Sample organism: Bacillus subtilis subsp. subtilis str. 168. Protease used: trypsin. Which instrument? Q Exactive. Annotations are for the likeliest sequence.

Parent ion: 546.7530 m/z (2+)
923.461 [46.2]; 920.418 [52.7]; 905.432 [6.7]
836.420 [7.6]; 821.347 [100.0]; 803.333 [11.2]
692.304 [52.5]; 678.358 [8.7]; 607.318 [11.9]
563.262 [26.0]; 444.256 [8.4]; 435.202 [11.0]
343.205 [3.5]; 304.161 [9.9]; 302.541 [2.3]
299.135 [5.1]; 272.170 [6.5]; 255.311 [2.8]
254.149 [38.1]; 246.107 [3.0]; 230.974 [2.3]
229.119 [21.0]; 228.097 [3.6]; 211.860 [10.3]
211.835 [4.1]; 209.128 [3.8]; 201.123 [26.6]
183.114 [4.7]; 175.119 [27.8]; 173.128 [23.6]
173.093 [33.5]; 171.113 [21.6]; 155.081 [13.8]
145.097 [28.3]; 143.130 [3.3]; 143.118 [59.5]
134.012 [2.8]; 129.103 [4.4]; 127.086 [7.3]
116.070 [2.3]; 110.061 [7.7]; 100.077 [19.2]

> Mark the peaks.
y1 +R 175.119 | y2 +E 304.161 | y3 +M 435.202 | y4 +Q 563.262 | y5 +E 692.304 | y6 +E 821.347 | y7 +V 920.418 | b2 +AT 173.093 | y6-18 803.333 | b2-18 155.081 | b3-18 254.149 | a2 145.097 | int TV-28 173.128 | int TV-18 183.114 | int TV 201.123 | int VE 229.119

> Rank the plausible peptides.
ATVEEQMER, near certain, 99%

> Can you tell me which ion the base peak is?
That's y6 at m/z 821.347, in other words the last 6 residues (EEQMER), charge 1+.

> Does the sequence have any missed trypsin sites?
No missed sites.

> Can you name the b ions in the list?
b2.

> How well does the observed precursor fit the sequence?
The calculated m/z is 546.7531, so the error is -0.3 ppm.